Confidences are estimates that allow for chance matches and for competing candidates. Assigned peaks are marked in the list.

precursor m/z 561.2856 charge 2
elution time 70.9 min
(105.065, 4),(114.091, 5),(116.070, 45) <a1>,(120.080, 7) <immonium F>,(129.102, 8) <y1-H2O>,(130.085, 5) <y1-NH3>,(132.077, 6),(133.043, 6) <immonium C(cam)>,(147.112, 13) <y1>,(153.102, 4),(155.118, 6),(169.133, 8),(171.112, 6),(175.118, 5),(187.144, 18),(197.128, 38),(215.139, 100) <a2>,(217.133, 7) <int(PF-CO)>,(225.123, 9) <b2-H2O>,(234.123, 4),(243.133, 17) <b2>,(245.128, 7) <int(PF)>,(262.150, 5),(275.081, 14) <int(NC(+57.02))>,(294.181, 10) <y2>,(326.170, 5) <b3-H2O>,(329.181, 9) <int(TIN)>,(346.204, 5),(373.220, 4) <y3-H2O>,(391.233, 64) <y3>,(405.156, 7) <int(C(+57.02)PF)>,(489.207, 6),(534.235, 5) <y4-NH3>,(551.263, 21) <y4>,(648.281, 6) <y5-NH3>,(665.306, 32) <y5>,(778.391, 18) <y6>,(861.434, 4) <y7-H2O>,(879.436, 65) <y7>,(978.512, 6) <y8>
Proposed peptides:
  (+42.01)-TVTINC(+57.02)PFK (secure, 99%)
PTMs: acetylation on the N-terminus and carbamidomethylation on C6 | Molecular formula: C50H80N12O15S | Precursor mass error: -1.8 ppm | Bond coverage: 8 of 8 | Protein match: Polymeric immunoglobulin receptor (PIGR, P01833) | Protein's organism: Homo sapiens | Neutral mass: 1120.557 Da

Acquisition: Organism: Homo sapiens. Digest: trypsin. MS2 fragmentation method: HCD.